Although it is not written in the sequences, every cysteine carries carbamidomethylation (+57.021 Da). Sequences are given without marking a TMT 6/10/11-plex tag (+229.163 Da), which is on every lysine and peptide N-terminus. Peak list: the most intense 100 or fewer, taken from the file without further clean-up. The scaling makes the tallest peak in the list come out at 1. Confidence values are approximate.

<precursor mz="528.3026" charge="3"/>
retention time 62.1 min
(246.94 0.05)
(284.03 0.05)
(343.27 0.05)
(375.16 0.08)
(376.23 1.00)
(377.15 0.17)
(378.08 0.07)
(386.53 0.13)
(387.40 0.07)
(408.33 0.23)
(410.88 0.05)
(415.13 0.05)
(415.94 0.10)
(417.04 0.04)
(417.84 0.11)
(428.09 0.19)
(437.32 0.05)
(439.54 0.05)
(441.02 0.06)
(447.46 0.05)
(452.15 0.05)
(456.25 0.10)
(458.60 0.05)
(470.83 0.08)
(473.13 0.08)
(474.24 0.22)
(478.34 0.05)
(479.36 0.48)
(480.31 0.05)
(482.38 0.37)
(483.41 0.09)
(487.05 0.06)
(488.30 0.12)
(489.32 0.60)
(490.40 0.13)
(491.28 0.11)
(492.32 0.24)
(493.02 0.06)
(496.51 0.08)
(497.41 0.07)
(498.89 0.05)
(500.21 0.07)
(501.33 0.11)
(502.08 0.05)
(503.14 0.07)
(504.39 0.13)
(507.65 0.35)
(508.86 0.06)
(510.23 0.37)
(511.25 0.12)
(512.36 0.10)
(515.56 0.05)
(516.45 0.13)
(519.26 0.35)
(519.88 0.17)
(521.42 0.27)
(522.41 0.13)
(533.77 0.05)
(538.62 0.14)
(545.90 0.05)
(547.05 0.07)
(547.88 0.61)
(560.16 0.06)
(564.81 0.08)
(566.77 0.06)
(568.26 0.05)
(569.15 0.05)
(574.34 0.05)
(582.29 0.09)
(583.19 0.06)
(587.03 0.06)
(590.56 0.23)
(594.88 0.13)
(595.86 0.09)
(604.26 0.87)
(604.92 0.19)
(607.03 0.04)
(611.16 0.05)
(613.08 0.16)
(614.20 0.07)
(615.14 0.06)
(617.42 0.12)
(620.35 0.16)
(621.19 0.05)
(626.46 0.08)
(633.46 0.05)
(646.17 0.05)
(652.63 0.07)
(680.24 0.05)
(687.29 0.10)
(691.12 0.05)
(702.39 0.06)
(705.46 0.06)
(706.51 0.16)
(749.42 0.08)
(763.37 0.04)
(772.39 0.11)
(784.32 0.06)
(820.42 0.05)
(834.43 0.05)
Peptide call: M(+15.99)QDVDLFIK
How sure: highly likely, 95%
Close rivals: none close
Precursor mass error: +1.1 ppm; From protein: O-phosphoseryl-tRNA(Sec) selenium transferase (SEPSECS, Q9HD40); Order taken from the database: M1-D3, V4-D5
Annotation:
- 376.23: y1
- 489.32: y2
- 749.42: y4
- 482.38: y6++
- 620.35: b3
- 834.43: b5
- 417.84: b5++
- 474.24: b6++
- 547.88: b7++
- 488.30: b2-NH3
- 604.26: b8++ or y8++
- 490.40: y2 M+1
- 621.19: b3 M+1

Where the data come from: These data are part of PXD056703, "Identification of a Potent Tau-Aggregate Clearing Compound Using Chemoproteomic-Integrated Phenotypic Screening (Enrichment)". The origin of the sample is Homo sapiens. Conditions of this sample: strain: SH-SY5Y; material: cell lysate; extract: streptavidin enrichment of probe-labelled proteins. Digestion protease: trypsin. Note that the data were acquired on Orbitrap Fusion Lumos with CID fragmentation. Fragment tolerance: 0.5 m/z.